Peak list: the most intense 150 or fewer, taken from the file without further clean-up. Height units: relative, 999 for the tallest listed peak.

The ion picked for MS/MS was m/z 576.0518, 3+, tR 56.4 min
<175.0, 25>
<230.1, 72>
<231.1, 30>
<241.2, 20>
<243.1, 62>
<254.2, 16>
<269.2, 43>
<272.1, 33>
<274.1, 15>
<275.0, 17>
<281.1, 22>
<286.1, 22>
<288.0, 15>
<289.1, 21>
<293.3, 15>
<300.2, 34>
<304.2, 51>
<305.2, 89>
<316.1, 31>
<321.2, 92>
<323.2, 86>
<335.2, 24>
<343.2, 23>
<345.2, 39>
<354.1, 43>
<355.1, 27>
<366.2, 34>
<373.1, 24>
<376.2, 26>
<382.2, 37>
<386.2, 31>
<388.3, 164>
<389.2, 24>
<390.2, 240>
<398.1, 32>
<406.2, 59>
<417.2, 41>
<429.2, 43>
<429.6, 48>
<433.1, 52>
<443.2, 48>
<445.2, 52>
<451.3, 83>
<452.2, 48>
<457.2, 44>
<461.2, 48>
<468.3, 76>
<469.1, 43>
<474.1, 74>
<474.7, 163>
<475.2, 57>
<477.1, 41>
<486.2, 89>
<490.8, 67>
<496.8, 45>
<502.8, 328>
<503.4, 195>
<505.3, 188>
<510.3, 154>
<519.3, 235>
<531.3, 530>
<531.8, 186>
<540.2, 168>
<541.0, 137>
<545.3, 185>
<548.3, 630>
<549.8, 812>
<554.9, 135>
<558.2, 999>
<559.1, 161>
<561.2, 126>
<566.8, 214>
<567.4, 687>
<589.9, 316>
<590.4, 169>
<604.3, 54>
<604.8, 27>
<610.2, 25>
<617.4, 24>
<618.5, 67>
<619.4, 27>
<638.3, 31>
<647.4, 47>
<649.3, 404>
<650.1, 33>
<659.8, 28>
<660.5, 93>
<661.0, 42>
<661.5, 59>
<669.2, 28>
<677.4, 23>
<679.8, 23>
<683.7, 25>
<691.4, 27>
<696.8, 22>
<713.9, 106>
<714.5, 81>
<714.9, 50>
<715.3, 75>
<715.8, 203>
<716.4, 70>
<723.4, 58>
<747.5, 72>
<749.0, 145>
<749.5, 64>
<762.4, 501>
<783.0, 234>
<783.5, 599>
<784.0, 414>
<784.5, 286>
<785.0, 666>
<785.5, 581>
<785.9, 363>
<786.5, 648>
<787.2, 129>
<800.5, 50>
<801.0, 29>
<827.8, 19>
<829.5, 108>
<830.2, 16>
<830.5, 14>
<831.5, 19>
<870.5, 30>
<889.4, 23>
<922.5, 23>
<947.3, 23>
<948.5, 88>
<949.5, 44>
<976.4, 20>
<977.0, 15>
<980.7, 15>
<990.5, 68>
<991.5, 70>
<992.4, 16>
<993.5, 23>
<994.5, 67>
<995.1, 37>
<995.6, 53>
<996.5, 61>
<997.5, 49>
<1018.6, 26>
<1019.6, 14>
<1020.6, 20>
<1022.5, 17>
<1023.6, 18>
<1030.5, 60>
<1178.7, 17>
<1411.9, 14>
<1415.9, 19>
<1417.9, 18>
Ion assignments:
- b1, 406.2
- y1, 451.3
- b2, 519.3
- y2, 548.3
- y5++, 554.9
- b6++, 589.9
- b3, 618.5
- b3 isotope, 619.4
- y7++, 661.0
Call: (+304.21)-TIVGAK(+304.21)PK(+304.21) (90%)
PTMs: a TMTpro tag on the N-terminus, a TMTpro tag on K6 and a TMTpro tag on K8 | Formula: C61[13C]21H143N13[15N]6O19 | Monoisotopic mass: 1725.1334 Da | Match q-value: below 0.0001

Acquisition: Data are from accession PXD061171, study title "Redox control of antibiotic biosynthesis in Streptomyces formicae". Taxon: Streptomyces formicae. Conditions of this sample: material: whole-cell biomass; medium: SFM agar; time: 5 days growth. Digestion protease: trypsin. The instrument in this experiment was Orbitrap Eclipse; ions were fragmented by CID. Fragment masses are of low resolution, good to about 0.5 m/z.